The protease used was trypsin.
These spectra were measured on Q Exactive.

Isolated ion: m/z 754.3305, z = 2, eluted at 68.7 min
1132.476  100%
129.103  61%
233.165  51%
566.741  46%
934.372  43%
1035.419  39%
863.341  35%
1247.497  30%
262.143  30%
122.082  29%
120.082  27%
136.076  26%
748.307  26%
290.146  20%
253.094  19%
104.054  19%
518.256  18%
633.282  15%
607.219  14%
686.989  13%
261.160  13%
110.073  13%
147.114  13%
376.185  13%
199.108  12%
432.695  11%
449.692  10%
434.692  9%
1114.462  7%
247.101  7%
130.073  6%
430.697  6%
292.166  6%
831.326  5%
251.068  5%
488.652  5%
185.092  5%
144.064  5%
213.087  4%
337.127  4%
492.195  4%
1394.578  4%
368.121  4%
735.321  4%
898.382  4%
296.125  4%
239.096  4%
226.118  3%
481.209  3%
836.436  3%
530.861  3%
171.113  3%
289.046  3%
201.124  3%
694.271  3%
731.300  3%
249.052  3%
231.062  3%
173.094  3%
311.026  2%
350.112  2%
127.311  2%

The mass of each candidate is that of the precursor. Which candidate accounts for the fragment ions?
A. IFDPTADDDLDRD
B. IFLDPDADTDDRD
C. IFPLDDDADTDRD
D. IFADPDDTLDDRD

It is A, IFDPTADDDLDRD.

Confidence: 99%
Labelled peaks: 1132.476: y10 | 233.165: a2 | 566.741: y10^2 | 934.372: y8 | 1035.419: y9 | 863.341: y7 | 1247.497: y11 | 120.082: Imm-F | 748.307: y6 | 290.146: y2 | 518.256: y4 | 633.282: y5 | 261.160: b2 | 376.185: b3 | 199.108: internal PT | 1114.462: y10-18 | 185.092: internal DP-28 | 213.087: internal DP | 1394.578: y12 | 171.113: internal PT-28 | 231.062: internal DD